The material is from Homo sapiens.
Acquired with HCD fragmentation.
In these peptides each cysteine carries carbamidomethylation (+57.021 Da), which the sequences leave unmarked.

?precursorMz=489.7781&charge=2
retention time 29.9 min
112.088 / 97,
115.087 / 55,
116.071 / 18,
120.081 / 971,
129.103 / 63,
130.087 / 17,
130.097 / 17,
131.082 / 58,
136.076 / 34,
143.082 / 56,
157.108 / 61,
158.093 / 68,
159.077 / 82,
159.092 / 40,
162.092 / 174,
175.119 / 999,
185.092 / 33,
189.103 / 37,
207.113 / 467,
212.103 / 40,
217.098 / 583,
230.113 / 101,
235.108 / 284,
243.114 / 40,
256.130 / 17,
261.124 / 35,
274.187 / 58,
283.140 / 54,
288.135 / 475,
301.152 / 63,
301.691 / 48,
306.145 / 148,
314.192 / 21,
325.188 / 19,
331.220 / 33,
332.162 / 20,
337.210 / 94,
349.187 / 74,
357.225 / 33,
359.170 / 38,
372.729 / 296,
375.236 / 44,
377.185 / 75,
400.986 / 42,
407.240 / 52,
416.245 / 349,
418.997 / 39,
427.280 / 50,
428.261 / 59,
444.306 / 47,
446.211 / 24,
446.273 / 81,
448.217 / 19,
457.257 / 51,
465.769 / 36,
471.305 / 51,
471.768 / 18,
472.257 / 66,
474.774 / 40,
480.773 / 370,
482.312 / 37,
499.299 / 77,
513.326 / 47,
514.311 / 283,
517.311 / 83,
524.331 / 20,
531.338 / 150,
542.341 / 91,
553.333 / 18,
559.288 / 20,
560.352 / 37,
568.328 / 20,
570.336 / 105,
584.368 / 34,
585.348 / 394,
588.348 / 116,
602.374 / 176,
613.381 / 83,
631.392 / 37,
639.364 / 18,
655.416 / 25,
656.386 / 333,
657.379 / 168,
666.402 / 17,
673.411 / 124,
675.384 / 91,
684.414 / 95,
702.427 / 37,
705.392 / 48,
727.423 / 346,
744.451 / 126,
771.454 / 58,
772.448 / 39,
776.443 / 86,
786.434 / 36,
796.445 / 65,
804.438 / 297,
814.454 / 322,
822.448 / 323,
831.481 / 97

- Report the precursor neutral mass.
  By the relation M = (m/z − 1.00728) × 2, M is 977.542 Da.

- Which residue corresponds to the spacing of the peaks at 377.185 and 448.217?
  Difference 71.032, in line with alanine (A) (residue mass 71.037).

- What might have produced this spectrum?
  FSAAASLRR, probability 0.99

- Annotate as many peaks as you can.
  {"y1": 175.119, "y2": 331.220, "y3": 444.306, "y4": 531.338, "y5": 602.374, "y5++": 301.691, "y6": 673.411, "y6++": 337.210, "y7": 744.451, "y7++": 372.729, "y8": 831.481, "y8++": 416.245, "b2": 235.108, "b3": 306.145, "b4": 377.185, "b5": 448.217, "b8": 804.438, "y1-H2O": 157.108, "y1-NH3": 158.093, "y2-NH3": 314.192, "y3-NH3": 427.280, "y4-H2O": 513.326, "y4-NH3": 514.311, "y5-H2O": 584.368, "y5-NH3": 585.348, "y6-NH3": 656.386, "y7-NH3": 727.423, "y8-NH3": 814.454, "y8-H2O++": 407.240, "b2-H2O": 217.098, "b3-H2O": 288.135, "b4-H2O": 359.170, "b8-H2O": 786.434, "a2": 207.113, "a4": 349.187, "a8": 776.443, "precursor-H2O++": 480.773, "AA-CO internal": 115.087, "SA-CO internal": 131.082, "AA internal": 143.082, "SA internal": 159.077, "SAA-H2O internal": 212.103, "SAA internal": 230.113, "SAAA internal": 301.152, "SLR internal": 357.225, "ASLR internal": 428.261, "imm R-NH3": 112.088, "imm F": 120.081}